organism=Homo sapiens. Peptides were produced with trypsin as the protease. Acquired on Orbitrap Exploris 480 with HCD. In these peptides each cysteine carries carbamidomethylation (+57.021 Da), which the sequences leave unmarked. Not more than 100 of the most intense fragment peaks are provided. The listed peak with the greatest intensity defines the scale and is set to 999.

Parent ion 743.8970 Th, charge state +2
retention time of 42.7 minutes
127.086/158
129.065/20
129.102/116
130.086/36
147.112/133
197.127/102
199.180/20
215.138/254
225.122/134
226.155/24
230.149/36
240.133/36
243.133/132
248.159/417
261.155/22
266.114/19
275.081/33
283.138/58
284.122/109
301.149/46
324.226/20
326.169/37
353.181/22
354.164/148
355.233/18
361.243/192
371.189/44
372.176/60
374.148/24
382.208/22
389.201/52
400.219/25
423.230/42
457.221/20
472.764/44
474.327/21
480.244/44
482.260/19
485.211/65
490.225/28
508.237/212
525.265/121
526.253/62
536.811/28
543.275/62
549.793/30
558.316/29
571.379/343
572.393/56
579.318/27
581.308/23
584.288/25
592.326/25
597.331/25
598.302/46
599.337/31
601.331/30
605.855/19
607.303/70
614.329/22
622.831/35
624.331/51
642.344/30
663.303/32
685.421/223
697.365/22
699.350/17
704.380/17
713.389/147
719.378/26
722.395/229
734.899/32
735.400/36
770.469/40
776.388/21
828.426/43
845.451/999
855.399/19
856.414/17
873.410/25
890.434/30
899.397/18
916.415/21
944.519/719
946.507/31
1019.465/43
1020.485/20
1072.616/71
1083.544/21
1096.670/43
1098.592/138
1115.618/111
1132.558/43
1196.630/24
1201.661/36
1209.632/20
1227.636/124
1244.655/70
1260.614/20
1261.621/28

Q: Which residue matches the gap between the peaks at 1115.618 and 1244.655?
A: gap=129.037; residue=glutamate (E); residue mass=129.043

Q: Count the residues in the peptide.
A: Its length is 12 residues.

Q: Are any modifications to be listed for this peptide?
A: Yes, carbamylation on K4.

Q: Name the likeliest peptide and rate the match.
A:
  ELEK(carb)VCNPIITK (prob. 90%)

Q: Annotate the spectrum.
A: 129.102 y_1-H2O | 130.086 y_1-NH3 | 147.112 y_1 | 215.138 a_2 | 225.122 b_2-H2O | 230.149 y_2-H2O | 243.133 b_2 | 248.159 y_2 | 275.081 CN internal | 283.138 EK(carb)-H2O internal | 301.149 EK(carb) internal | 324.226 PII internal | 354.164 b_3-H2O | 361.243 y_3 | 372.176 b_3 | 374.148 VCN internal | 382.208 EK(carb)V-H2O internal | 400.219 EK(carb)V internal | 423.230 y_7^2 | 472.764 y_8^2 | 474.327 y_4 | 525.265 b_4-H2O | 526.253 b_4-NH3 | 543.275 b_4 | 558.316 y_9^2 | 571.379 y_5 | 622.831 y_10^2 | 624.331 b_5-H2O | 642.344 b_5 | 685.421 y_6 | 734.899 precursor-H2O^2 | 735.400 precursor-H2O^2 isotope | 828.426 y_7-NH3 | 845.451 y_7 | 899.397 b_7-NH3 | 916.415 b_7 | 944.519 y_8 | 1098.592 y_9-NH3 | 1115.618 y_9 | 1227.636 y_10-NH3 | 1244.655 y_10

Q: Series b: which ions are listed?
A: b2, b3, b4, b5 and b7.